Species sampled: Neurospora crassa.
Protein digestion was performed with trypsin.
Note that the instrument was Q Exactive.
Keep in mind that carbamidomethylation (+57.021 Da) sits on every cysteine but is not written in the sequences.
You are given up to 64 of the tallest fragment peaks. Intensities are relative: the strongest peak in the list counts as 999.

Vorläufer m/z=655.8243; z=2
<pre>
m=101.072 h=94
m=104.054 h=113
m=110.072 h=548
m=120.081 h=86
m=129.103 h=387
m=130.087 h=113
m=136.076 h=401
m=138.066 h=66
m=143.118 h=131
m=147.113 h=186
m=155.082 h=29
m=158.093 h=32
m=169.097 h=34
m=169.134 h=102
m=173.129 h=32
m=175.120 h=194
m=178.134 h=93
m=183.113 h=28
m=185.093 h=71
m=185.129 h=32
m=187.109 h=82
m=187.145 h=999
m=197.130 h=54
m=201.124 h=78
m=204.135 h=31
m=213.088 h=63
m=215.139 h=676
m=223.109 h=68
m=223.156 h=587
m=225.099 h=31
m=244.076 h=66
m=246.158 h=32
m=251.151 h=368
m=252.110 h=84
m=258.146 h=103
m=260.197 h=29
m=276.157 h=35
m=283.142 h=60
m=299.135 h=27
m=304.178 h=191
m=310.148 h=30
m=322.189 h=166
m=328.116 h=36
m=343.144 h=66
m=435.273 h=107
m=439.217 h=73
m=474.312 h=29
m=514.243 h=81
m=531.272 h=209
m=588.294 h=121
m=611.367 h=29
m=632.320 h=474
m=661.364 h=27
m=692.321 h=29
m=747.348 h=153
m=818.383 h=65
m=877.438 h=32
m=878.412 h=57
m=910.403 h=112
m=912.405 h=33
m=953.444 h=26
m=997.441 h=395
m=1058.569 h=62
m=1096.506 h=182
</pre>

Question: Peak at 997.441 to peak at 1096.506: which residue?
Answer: gap=99.065; residue=valine (V); residue mass=99.068

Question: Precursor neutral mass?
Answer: In daltons, 1309.634, from (m/z − 1.00728) × 2.

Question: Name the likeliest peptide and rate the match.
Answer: TLVSYDTPGMAR
Confidence in the match: 99%

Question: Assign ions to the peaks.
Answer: a2 (187.145), b2 (215.139), y6 (632.320), imm. Y (136.076), y9 (997.441), y5 (531.272), y1 (175.120), y10 (1096.506), y7 (747.348), imm. M (104.054), y8 (910.403), internal VS (187.109), y5-NH3 (514.243), b2-H2O (197.130), internal VS-H2O (169.097), b8 (877.438), y2 (246.158), y1-NH3 (158.093), internal PG (155.082)

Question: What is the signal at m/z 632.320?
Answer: The peak at m/z 632.320 belongs to y6, i.e. the last 6 residues (TPGMAR), charge 1+.